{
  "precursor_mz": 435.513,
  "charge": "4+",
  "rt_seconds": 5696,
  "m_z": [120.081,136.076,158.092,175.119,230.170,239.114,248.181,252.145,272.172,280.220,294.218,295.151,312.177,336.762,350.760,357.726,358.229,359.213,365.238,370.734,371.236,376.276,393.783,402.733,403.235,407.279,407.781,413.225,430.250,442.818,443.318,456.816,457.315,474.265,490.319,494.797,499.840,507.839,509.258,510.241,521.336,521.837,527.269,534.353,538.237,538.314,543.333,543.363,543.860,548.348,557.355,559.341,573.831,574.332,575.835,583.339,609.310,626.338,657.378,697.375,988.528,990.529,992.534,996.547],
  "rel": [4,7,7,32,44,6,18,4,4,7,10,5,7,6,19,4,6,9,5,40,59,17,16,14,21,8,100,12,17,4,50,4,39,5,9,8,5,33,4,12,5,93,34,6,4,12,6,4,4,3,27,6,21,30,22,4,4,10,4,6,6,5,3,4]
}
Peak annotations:
y1 +R: 175.119
y2 +H: 312.177
y3 +T: 413.225
y4 +N: 527.269
y5 +V: 626.338
y6 +A: 697.375
b1 2+ +[+229.1629]-K[+229.1629]: 294.218
b2 2+ +L: 350.760
b3 2+ +N: 407.781
b4 2+ +V: 457.315
b5 2+ +E: 521.837
b6 2+ +A: 557.355
y1-NH3: 158.092
y2-NH3: 295.151
y4-H2O: 509.258
y4-NH3: 510.241
y5-NH3: 609.310
b6-H2O 2+: 548.348
int TH: 239.114
intact tag: 230.170
Proposed peptides:
1) [+229.1629]-K[+229.1629]LNVEAVNTHR 99%
Formula: C70[13C]8H133N21[15N]2O21
Calculated mass: 1738.0255 Da
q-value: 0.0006
Protein match: 6-phosphofructo-2-kinase/fructose-2,6-bisphosphatase 2 (PFKFB2, O60825)
Position in protein: 436-446
Species: Homo sapiens
Observed mass: 1738.023 Da
Peptide ends: one end was not made by the enzyme

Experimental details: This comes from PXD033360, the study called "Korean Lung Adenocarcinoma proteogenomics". Sample origin: Homo sapiens. Sample conditions: material: lung tissue; clinical group: never-smoker lung adenocarcinoma without EGFR or ALK alteration; extract: tryptic peptides, high-pH reversed-phase fraction, global proteome; fraction: 16. For digestion, trypsin was used. Mass spectrometer Q Exactive, fragmentation HCD.